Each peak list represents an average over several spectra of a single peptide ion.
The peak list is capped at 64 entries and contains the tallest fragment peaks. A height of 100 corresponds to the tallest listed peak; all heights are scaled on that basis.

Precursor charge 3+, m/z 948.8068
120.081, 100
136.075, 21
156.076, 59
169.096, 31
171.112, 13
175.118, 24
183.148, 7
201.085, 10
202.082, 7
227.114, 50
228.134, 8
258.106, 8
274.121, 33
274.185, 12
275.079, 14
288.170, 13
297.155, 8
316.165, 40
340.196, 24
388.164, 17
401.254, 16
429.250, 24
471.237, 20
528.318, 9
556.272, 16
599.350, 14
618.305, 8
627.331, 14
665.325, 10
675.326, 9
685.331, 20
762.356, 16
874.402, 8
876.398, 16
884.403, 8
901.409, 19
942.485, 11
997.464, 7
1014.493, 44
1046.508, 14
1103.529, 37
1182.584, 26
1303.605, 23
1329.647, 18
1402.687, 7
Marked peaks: 156.076 (y1+ +H) | 227.114 (y2+ +A) | 340.196 (y3+ +I) | 471.237 (y4+ +M) | 618.305 (y5+ +F) | 675.326 (y6+ +G) | 762.356 (y7+ +S) | 876.398 (y8+ +N) | 1046.508 (y10+ +GL) | 1103.529 (y11+ +G) | 1303.605 (y13+ +AE) | 1402.687 (y14+ +V) | 274.121 (b2+ +LC(+57.02)) | 388.164 (b3+ +N) | 685.331 (b6+ +PSL) | 901.409 (b8+ +SE) | 1014.493 (b9+ +L) | 1182.584 (b11+ +PA) | 1329.647 (b12+ +F) | 997.464 (b9-NH3+) | 169.096 (internal PA) | 171.112 (internal VA) | 201.085 (internal AE) | 202.082 (internal NS) | 228.134 (internal LN) | 258.106 (internal AEG) | 275.079 (internal C(+57.02)N) | 316.165 (internal PAF) | 429.250 (internal LPAF) | 528.318 (internal PAFLV) | 599.350 (internal PAFLVA) | 627.331 (internal PSLSEL) | 120.081 (imm(F))
Top candidate: LC(+57.02)NPSLSELPAFLVAEGGLNSGFMIAH [0.99]
Calculated monoisotopic mass: 2843.3986 Da; Bonds covered: 19 of 26; Taxon: Homo sapiens; Order taken from the database: L1-C2, P4-L6, S7-E8, P10-A11, A15-E16, G18-L19

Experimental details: Sample: Homo sapiens. Precursors were fragmented using HCD.